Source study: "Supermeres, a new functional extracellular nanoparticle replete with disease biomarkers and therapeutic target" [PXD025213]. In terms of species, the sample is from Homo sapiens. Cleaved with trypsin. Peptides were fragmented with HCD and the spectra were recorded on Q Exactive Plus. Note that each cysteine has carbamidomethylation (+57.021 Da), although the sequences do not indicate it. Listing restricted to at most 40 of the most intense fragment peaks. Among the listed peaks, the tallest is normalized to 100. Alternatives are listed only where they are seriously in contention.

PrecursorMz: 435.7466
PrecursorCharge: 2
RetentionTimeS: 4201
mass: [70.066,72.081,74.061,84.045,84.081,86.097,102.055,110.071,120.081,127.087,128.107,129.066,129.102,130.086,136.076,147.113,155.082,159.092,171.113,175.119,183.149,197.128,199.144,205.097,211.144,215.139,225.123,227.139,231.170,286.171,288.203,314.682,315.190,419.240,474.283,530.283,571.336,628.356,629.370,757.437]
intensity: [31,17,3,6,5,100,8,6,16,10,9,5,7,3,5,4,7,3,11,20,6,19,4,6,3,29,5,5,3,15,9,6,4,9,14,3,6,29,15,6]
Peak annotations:
175.119 → y1
288.203 → y2
474.283 → y3
571.336 → y4
286.171 → y4^2
628.356 → y5
314.682 → y5^2
225.123 → b2-H2O
102.055 → a1
215.139 → a2
127.087 → int GP-CO
155.082 → int GP
171.113 → int IG
70.066 → imm(P)
84.045 → imm(E-H2O)
86.097 → imm(L/I)
159.092 → imm(W)
Best hit: EIGPWLR
Posterior probability: 98%
Close rivals: n/a
Elemental formula: C41H63N11O10 | Precursor error: +3.1 ppm | Explained intensity: 65% | Cleavages seen: 5 of 6 | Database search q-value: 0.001 | Protein match: Semaphorin-5A (SEMA5A, Q13591) | Taxon: Homo sapiens | Neutral mass: 869.479 Da | Order not fixed by the main ion series: E1-I2